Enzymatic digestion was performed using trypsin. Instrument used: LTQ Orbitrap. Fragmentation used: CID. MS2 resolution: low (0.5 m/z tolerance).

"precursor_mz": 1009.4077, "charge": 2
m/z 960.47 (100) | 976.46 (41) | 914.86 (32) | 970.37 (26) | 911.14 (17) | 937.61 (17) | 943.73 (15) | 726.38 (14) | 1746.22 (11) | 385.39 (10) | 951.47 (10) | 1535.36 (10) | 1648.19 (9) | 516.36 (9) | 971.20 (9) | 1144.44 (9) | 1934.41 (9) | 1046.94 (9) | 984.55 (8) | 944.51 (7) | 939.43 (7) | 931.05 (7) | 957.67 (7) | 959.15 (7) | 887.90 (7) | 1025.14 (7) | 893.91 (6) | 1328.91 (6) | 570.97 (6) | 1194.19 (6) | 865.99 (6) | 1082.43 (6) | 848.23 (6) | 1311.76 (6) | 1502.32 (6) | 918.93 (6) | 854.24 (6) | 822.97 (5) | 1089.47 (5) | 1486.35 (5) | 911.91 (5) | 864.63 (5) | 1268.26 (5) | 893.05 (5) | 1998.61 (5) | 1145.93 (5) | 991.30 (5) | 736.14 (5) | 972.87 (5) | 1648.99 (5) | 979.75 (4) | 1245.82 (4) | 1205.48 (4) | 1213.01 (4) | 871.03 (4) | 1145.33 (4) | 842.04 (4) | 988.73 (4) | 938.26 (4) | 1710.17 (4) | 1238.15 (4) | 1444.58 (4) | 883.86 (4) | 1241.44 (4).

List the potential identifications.
- SSDSGLC(+57.02)S(+79.97)PPGS(+79.97)PLMLPR, probability 90%

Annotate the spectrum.
385.39 (y3), 516.36 (y4), 726.38 (y6), 1144.44 (y10), 736.14 (y12^2), 1502.32 (b14), 970.37 (b10-98), 1194.19 (b12-98), 1535.36 (b15-98), 960.47 (parent-98^2), 1145.33 (y10 M+1)

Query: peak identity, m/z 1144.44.
The ion y10 gives the peak at m/z 1144.44; it corresponds to the last 10 residues (PPGSPLMLPR), charge 1+.

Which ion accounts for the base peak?
m/z 960.47 is parent-98^2: the whole peptide after loss of phosphoric acid.

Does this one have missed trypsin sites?
Count: 0.